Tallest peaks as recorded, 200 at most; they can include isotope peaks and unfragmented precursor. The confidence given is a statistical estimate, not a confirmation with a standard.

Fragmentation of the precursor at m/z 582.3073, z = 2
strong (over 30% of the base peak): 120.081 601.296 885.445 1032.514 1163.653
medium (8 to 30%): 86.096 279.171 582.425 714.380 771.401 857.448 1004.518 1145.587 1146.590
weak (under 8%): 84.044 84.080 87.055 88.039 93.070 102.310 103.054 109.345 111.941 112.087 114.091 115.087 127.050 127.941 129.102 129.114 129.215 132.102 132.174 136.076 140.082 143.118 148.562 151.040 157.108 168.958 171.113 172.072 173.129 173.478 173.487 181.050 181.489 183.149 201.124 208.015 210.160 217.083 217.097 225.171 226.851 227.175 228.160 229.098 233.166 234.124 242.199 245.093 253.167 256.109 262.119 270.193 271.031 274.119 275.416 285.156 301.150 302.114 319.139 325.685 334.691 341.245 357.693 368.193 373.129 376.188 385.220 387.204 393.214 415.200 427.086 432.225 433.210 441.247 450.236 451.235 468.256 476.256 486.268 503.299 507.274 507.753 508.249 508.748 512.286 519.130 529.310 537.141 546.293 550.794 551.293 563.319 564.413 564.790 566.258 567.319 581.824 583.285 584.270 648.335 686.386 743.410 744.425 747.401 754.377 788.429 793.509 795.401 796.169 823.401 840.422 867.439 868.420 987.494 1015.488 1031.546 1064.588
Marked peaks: y1 = 132.102, y2 = 279.171, y3 = 393.214, y4 = 450.236, y5 = 563.319, b2 = 270.193, b3 = 385.220, b4 = 486.268, b5 = 601.296, b5++ = 301.150, b6 = 714.380, b6++ = 357.693, b7 = 771.401, b8 = 885.445, b9 = 1032.514, y1-H2O = 114.091, y3-NH3 = 376.188, y4-H2O = 432.225, y4-NH3 = 433.210, y5-NH3 = 546.293, b2-NH3 = 253.167, b3-NH3 = 368.193, b4-H2O = 468.256, b5-NH3 = 584.270, b7-NH3 = 754.377, b8-H2O = 867.439, b8-NH3 = 868.420, b9-NH3 = 1015.488, b9-H2O++ = 507.753, b9-NH3++ = 508.249, a1 = 129.114, a2 = 242.199, a6 = 686.386, a7 = 743.410, a8 = 857.448, a9 = 1004.518, int. IG-CO = 143.118, int. IG = 171.113, int. GN = 172.072, int. DT = 217.083, int. NF-CO = 234.124, int. NF = 262.119, int. IGN = 285.156, int. GNF = 319.139, immonium L/I = 86.096, immonium N = 87.055, immonium D = 88.039, immonium R-NH3 = 112.087, immonium F = 120.081, y4 isotope = 451.235, b9-NH3++ isotope = 508.748
Peptide call: RLDTDIGNFL
Match probability: 99%
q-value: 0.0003
From protein: Protein NYNRIN (NYNRIN, Q9P2P1)
Protein positions: 949-958
Organism: Homo sapiens
Residues whose order the peaks leave open: R1-L2

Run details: Sample source (organism): Homo sapiens. Sample details: run type: fraction series; strain: SK-N-MC expressing HLA-A*02:01; material: cells; health: Ewing sarcoma; treatment: untreated; extract: HLA class I peptides (bb7.2 immunoprecipitation); fraction: 10. The samples were not digested with a protease. MS used: Orbitrap Fusion.